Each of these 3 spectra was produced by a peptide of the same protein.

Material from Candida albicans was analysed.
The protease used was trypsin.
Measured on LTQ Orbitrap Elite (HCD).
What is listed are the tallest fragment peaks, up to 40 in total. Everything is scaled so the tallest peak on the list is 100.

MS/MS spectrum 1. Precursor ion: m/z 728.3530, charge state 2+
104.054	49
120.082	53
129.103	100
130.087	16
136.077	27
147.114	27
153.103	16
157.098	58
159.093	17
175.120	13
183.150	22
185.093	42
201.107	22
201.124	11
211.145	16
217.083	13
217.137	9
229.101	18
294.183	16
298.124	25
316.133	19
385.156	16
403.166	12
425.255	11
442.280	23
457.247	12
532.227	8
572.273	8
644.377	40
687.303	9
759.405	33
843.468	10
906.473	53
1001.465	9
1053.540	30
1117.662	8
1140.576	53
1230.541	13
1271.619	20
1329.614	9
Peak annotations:
- 175.12: y1+
- 442.28: y4+
- 644.38: y6+
- 759.41: y7+
- 906.47: y8+
- 1053.54: y9+
- 1140.58: y10+
- 1271.62: y11+
- 185.09: b2+
- 316.13: b3+
- 403.17: b4+
- 425.26: y4-NH3+
- 298.12: b3-H2O+
- 385.16: b4-H2O+
- 532.23: b5-H2O+
- 157.10: a2+
- 183.15: int(PI-CO)
- 201.11: int(PM-CO)
- 211.15: int(PI)
- 217.08: int(DT)
- 229.10: int(PM)
- 104.05: M immonium
- 120.08: F immonium
Peptide call: SPMSFFDTTPIGR
Conf.: 99%
Also possible: -

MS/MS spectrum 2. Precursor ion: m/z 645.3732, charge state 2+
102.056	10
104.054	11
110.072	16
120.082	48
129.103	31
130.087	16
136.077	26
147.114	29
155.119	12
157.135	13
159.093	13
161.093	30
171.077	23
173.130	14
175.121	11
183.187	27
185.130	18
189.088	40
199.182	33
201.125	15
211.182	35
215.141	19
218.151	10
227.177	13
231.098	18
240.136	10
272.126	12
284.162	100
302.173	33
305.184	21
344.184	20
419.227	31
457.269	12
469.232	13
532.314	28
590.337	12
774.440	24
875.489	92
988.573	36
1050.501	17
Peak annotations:
- 147.11: y1+
- 218.15: y2+
- 305.18: y3+
- 419.23: y4+
- 532.31: y5+
- 774.44: y7+
- 875.49: y8+
- 988.57: y9+
- 189.09: b2+
- 302.17: b3+
- 129.10: y1-H2O+
- 130.09: y1-NH3+
- 201.13: y2-NH3+
- 171.08: b2-H2O+
- 284.16: b3-H2O+
- 161.09: a2+
- 199.18: int(LI-CO)
- 215.14: int(IT)
- 227.18: int(LI)
- 231.10: int(TE)
- 344.18: int(ITE)
- 457.27: int(LITE)
- 102.06: E immonium
Peptide call: TSLITEILNSAK
Conf.: 99%
Also possible: -

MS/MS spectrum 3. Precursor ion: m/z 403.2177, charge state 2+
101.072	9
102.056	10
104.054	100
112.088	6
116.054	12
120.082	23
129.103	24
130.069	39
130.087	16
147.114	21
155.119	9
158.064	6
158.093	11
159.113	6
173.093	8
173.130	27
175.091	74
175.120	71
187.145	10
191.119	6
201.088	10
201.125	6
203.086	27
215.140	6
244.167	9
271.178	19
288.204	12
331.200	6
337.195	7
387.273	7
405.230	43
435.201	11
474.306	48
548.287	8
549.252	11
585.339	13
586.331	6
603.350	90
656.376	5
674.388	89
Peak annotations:
- 175.12: y1+
- 288.20: y2+
- 387.27: y3+
- 474.31: y4+
- 603.35: y5+
- 674.39: y6+
- 203.09: b2+
- 158.09: y1-NH3+
- 271.18: y2-NH3+
- 585.34: y5-H2O+
- 656.38: y6-H2O+
- 175.09: a2+
- 173.09: int(AE-CO)
- 201.09: int(AE)
- 102.06: E immonium
- 104.05: M immonium
- 112.09: R-NH3 immonium
Peptide call: MAESVLR
Conf.: 99%
Also possible: -

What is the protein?
Multiple drug resistance-associated protein-like transporter 1 (MLT1, Q5A762).